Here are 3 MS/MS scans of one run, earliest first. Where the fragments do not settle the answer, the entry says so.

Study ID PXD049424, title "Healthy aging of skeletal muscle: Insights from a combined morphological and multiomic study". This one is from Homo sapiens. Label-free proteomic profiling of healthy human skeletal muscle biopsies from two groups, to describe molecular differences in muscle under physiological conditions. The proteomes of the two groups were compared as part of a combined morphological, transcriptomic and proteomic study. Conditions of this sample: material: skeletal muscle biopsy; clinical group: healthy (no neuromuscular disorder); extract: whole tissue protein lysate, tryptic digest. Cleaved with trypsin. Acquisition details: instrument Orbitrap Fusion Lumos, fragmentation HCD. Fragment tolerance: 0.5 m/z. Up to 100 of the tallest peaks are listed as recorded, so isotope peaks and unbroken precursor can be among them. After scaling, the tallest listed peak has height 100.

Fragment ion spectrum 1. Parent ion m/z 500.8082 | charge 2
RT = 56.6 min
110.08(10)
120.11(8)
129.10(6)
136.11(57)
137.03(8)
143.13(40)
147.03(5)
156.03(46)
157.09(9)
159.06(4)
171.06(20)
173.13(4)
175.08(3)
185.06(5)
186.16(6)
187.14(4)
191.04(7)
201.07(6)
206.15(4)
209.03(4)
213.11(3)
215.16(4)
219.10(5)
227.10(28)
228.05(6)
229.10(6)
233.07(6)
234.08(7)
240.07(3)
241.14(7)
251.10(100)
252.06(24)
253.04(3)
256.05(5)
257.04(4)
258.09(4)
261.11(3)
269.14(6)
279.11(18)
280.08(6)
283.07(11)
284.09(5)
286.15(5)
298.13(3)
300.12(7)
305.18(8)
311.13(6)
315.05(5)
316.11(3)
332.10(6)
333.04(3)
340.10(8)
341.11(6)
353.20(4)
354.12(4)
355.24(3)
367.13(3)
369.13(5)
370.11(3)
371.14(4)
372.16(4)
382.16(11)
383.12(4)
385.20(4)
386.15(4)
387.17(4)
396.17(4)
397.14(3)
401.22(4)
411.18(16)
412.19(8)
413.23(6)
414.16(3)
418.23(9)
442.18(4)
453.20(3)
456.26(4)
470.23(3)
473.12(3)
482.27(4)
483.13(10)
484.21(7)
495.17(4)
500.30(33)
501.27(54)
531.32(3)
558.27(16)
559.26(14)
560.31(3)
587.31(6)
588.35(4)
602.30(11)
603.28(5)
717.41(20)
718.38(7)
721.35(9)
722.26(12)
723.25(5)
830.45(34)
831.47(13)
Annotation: 147.03 is y1 +K | 234.08 is y2 +S | 305.18 is y3 +A | 418.23 is y4 +L | 531.32 is y5 +L | 602.30 is y6 +A | 717.41 is y7 +D | 830.45 is y8 +L | 171.06 is b2 +AV | 470.23 is b5 +LDA | 129.10 is y1-H2O | 401.22 is y4-NH3 | 382.16 is b4-NH3 | 143.13 is a2 | 371.14 is a4 | 603.28 is y6 13C | 718.38 is y7 13C | 831.47 is y8 13C
Peptide candidates:
- AVLDALLASK [highly likely]
Organism: Homo sapiens | Neutral mass: 999.602 Da

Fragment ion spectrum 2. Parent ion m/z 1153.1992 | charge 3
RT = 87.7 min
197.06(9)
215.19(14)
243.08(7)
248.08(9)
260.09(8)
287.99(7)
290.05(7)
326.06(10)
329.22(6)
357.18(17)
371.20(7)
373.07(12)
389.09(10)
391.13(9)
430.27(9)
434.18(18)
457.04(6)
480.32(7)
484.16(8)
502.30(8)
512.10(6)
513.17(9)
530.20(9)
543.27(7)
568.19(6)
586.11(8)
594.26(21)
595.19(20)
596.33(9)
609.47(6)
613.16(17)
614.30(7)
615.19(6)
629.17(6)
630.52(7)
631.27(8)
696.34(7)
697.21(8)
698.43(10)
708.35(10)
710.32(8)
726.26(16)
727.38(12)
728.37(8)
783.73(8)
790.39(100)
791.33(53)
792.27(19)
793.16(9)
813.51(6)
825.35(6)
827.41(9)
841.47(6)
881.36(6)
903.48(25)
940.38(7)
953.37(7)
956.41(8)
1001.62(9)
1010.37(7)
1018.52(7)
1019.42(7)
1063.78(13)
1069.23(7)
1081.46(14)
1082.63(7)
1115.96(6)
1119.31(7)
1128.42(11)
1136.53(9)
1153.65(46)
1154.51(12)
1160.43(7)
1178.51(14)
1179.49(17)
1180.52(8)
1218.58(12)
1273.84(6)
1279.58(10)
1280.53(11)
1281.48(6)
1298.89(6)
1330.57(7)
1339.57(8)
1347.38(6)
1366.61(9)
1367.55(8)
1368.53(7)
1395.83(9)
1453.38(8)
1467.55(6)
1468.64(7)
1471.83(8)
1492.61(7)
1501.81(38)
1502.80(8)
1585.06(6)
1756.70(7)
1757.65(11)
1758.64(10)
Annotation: 248.08 is y2 +TK | 434.18 is y3 +W | 594.26 is y4 +C[+57.0215] | 790.39 is y6 +PV | 903.48 is y7 +I | 1018.52 is y8 +D | 1178.51 is y9 +C[+57.0215] | 1279.58 is y10 +T | 1366.61 is y11 +S | 1467.55 is y12 +T | 1756.70 is y14 +C[+57.0215]E | 243.08 is b2 +EL | 530.20 is b5 +TDA | 631.27 is b6 +T | 726.26 is b7-H2O | 827.41 is b8-H2O | 956.41 is b9-H2O | 215.19 is a2 | 1081.46 is b20-H2O²⁺ or b20-NH3²⁺ | 791.33 is y6 13C | 1367.55 is y11 13C
Peptide candidates:
- ELTDATITEGEDLTLVC[+57.0215]ETSTC[+57.0215]DIPVC[+57.0215]WTK [almost certain]
Organism: Homo sapiens | Neutral mass: 3456.576 Da

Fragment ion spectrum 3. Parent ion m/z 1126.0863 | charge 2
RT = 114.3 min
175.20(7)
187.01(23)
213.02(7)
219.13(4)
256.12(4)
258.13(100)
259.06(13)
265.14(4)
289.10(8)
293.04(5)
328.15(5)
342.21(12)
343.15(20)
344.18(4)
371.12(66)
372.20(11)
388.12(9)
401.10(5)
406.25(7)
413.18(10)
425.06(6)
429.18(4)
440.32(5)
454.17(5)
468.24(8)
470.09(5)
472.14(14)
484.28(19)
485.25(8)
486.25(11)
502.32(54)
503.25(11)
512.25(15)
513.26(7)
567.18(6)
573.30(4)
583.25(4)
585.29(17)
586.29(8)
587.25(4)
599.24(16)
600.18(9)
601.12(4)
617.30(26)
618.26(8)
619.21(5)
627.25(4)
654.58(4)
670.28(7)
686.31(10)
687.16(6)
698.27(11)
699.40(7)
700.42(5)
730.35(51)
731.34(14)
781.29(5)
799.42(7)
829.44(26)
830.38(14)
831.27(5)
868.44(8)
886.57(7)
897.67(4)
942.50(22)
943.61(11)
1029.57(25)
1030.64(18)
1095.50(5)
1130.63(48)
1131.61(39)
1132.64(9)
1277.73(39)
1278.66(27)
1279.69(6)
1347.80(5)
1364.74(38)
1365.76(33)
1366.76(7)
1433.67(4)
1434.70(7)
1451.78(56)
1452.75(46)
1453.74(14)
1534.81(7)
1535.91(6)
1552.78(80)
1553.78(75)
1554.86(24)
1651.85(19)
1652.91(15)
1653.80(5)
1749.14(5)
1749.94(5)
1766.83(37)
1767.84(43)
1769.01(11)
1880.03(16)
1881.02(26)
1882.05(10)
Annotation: -
Peptide candidates: unassigned
Neutral mass: 2250.158 Da